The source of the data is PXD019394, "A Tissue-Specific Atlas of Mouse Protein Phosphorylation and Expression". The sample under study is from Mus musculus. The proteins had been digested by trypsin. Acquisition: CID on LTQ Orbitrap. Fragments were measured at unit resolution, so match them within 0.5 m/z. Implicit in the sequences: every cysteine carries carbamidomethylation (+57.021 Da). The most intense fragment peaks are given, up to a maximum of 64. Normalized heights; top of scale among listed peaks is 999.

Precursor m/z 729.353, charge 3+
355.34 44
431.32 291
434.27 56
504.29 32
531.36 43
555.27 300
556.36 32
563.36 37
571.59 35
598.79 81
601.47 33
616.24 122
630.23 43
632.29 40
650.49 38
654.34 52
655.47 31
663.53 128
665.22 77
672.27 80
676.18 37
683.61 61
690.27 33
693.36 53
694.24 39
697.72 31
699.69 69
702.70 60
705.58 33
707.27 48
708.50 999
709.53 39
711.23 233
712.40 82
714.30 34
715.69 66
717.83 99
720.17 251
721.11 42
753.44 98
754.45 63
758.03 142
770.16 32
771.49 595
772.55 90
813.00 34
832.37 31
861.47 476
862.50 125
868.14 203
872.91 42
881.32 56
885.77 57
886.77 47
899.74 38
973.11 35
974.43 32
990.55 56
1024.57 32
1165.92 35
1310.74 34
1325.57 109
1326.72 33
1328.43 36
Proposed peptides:
* LAETQEVPQEAEPVEELM(+15.99)K 90%
Modifications: oxidation on M18 | Elemental formula: C93H152N22O36S | Calculated mass: 2185.0460 Da | Intensity explained: 54% | Backbone bonds with an ion: 6 of 18 | Protein's organism: Mus musculus | Observed mass: 2185.037 Da | Order taken from the database: L1-E6, P8-E10, P13-V14, E15-K19
Peak annotations: 431.32 (y7^2+) | 531.36 (y9^2+) | 563.36 (b10^2+) | 598.79 (b11^2+) | 663.53 (b12^2+) | 665.22 (y5) | 672.27 (b6) | 708.50 (y12^2+) | 753.44 (b7-H2O) | 758.03 (y13^2+) | 771.49 (b7) | 772.55 (b7 isotope) | 861.47 (y7) | 862.50 (y7 isotope) | 990.55 (y8) | 1325.57 (b12) | 1326.72 (b12 isotope)